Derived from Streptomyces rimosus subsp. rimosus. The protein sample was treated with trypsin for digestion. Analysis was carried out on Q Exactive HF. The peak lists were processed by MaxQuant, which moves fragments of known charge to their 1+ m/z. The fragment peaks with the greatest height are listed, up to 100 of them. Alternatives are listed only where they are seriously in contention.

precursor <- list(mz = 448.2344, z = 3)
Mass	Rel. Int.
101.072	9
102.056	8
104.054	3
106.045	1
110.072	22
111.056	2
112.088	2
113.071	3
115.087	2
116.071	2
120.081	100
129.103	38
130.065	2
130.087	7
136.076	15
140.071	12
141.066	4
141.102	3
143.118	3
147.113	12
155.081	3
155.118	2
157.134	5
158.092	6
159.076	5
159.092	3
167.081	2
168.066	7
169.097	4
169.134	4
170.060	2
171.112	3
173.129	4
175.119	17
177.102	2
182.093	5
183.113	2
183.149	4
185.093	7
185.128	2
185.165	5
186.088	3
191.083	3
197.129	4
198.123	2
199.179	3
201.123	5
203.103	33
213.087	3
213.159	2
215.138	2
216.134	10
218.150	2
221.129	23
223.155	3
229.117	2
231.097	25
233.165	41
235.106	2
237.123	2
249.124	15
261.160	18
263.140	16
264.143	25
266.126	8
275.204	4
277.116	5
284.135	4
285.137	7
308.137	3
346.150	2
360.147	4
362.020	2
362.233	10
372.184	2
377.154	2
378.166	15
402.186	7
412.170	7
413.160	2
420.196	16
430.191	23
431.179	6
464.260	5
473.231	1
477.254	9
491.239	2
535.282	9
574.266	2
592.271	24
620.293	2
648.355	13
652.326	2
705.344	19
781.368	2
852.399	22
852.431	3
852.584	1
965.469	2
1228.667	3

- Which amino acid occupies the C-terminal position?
  Lysine, K.

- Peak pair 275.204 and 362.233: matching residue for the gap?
  That is a gap of 87.029, so it matches serine (S) (residue mass 87.032).

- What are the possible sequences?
  TEFLFLDDSKK (prob. 0.99)

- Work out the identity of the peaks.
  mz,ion
102.056,imm. E
120.081,imm. F
129.103,y1-H2O
130.087,y1-NH3
147.113,y1
203.103,a2
213.087,b2-H2O
231.097,b2
275.204,y2
360.147,b3-H2O
362.233,y3
378.166,b3
473.231,b4-H2O
477.254,y4
491.239,b4
620.293,b5-H2O
852.431,y7

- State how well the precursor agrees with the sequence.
  The calculated m/z equals 448.2345; accordingly, the error equals -0.2 ppm.

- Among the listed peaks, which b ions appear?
  b2, b3 and b4.